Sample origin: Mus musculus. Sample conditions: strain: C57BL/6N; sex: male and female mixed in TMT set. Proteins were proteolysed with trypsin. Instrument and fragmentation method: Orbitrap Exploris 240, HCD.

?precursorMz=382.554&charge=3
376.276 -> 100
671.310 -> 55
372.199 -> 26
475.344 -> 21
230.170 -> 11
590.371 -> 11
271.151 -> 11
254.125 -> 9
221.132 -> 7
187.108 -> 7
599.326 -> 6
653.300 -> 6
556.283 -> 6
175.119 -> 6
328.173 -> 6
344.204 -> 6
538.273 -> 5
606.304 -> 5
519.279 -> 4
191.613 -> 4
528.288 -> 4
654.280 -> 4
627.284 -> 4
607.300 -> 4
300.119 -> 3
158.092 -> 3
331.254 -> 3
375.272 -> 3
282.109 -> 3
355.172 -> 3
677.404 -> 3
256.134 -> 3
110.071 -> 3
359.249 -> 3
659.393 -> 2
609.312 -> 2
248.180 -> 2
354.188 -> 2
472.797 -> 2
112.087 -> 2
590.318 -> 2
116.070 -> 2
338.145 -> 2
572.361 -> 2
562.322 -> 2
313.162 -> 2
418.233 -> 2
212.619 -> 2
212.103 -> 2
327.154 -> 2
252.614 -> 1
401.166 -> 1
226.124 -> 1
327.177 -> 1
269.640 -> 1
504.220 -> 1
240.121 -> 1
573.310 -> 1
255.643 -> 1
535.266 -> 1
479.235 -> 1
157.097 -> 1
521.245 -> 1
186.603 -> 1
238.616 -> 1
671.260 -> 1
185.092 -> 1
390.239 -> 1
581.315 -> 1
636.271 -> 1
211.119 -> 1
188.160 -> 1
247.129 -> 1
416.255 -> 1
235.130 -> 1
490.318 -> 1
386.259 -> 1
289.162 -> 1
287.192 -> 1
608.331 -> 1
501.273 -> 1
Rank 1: NRTPSDVK[TMT6plex] (prob. 0.99)
Modified residues: a TMT 6/10/11-plex tag on K8; Chemical formula: C45[13C]4H85N14[15N]O16; Share of listed intensity explained: 72%; Observed mass: 1144.640 Da; Residues the ladder does not order: N1-R2
Fragment annotation: 112.087 [imm. R-NH3], 157.097 [internal PS-CO], 185.092 [internal PS], 186.603 [b3^2], 226.124 [b4-H2O^2], 230.170 [intact tag], 235.130 [b4^2], 254.125 [b2-NH3], 269.640 [b5-H2O^2], 271.151 [b2], 282.109 [internal PSD-H2O], 300.119 [internal PSD], 327.154 [b6-H2O^2], 344.204 [a3], 354.188 [b3-H2O], 355.172 [b3-NH3], 359.249 [y1-NH3], 372.199 [b3], 376.276 [y1], 401.166 [internal TPSD], 475.344 [y2], 528.288 [a5], 538.273 [b5-H2O], 556.283 [b5], 572.361 [y3-H2O], 590.371 [y3], 653.300 [b6-H2O], 654.280 [b6-NH3], 659.393 [y4-H2O], 671.310 [b6], 677.404 [y4]